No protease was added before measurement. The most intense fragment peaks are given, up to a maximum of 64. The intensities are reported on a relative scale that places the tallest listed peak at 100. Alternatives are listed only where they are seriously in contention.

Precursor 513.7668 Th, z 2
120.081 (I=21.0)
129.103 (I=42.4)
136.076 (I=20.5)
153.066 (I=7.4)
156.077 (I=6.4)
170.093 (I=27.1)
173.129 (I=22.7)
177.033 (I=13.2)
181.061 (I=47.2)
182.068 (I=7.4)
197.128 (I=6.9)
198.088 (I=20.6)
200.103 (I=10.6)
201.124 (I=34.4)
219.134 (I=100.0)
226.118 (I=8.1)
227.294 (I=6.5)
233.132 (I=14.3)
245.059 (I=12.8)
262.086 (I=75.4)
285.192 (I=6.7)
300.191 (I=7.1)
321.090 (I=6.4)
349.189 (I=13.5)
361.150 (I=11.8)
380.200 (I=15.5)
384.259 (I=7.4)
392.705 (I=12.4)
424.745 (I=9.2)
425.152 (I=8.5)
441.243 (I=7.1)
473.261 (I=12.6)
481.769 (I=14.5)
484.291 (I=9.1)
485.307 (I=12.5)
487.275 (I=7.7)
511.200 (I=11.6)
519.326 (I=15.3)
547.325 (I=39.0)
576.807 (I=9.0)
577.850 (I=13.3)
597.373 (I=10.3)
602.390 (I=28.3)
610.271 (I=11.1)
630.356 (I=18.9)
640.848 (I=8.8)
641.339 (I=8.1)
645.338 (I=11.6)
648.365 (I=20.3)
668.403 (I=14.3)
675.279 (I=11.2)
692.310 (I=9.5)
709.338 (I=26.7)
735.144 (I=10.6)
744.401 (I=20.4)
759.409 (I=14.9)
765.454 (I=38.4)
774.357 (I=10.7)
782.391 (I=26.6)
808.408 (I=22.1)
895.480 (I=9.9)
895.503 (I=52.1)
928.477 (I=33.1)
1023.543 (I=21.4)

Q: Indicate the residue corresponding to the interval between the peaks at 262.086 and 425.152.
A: Here the gap is 163.066, a match for tyrosine (Y) with its residue mass of 163.063.

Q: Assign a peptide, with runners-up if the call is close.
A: NM[Oxidation]YGKVVTV (confidence 0.99)

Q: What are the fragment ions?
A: 219.134 = y2; 262.086 = b2; 765.454 = y7; 201.124 = y2-H2O; 602.390 = y6; 709.338 = b6; 808.408 = b7; 198.088 = b2-CH4SO; 136.076 = Imm-Y; 481.769 = precursor-CH4SO++; 349.189 = internal YGK; 245.059 = b2-NH3; 361.150 = b3-CH4SO; 645.338 = b6-CH4SO; 610.271 = b5; 692.310 = b6-NH3; 425.152 = b3; 384.259 = internal GKVV; 300.191 = y3-H2O; 285.192 = internal GKV

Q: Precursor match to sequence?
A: Expected m/z 513.7681; deviation -2.5 ppm.

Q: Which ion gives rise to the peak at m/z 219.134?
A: The ion y2 accounts for m/z 219.134: the last 2 residues (TV), charge 1+.